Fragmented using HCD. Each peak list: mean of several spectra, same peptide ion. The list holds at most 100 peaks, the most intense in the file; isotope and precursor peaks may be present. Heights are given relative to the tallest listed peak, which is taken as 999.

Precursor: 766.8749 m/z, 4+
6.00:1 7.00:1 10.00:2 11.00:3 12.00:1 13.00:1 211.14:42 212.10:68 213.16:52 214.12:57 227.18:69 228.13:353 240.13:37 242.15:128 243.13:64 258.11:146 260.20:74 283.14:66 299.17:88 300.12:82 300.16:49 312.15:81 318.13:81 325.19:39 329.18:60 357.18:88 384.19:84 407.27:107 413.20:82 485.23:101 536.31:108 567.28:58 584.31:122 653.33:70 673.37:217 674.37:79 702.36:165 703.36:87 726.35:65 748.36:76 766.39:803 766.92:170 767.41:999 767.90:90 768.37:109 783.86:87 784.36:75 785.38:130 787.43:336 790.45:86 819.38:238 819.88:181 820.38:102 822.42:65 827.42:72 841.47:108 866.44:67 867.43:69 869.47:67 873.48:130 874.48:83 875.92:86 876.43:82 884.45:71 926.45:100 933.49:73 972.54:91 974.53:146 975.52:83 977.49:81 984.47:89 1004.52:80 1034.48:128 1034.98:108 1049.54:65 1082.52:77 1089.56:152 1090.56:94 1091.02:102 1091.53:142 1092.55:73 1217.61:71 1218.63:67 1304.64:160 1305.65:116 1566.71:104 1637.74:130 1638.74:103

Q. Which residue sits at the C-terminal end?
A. Lysine, written K.

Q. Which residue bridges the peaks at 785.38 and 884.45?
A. Gap: 99.07 | Match: valine (V) | Residue mass: 99.07

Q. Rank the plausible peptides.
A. NIADAVNSVLTDTIADM[+15.9949]SQDTSIHEFIK, probability 99%

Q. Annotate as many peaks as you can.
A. 260.20 = y2 | 407.27 = y3 | 536.31 = y4 | 673.37 = y5 | 873.48 = y7 | 974.53 = y8 | 1089.56 = y9 | 1217.61 = y10 | 1304.64 = y11 | 726.35 = y12^2 | 1566.71 = y13 | 783.86 = y13^2 | 1637.74 = y14 | 819.38 = y14^2 | 875.92 = y15^2 | 926.45 = y16^2 | 1034.48 = y18^2 | 1091.02 = y19^2 | 228.13 = b2 | 299.17 = b3 | 485.23 = b5 | 584.31 = b6 | 785.38 = b8 | 884.45 = b9 | 1082.52 = y19-NH3^2 | 567.28 = b6-NH3 | 866.44 = b9-H2O | 867.43 = b9-NH3 | 213.16 = VL internal | 214.12 = VN internal | 258.11 = ADA internal | 300.12 = TDT-H2O internal | 300.16 = IAD internal | 318.13 = TDT internal | 357.18 = ADAV internal | 674.37 = y5 isotope | 784.36 = y13^2 isotope | 819.88 = y14^2 isotope | 820.38 = y14^2 2nd isotope | 874.48 = y7 isotope | 876.43 = y15^2 isotope | 975.52 = y8 isotope | 1034.98 = y18^2 isotope | 1090.56 = y9 isotope | 1091.53 = y19^2 isotope | 1218.63 = y10 isotope | 1305.65 = y11 isotope | 1638.74 = y14 isotope

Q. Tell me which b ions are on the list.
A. b2, b3, b5, b6, b8 and b9.

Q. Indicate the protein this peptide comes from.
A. Uncharacterized lipoprotein YajG (yajG, P0ADA5), residues 161 to 188.

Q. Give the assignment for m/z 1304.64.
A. The peak at m/z 1304.64 is the ion y11, which here means the last 11 residues (SQDTSIHEFIK), charge 1+.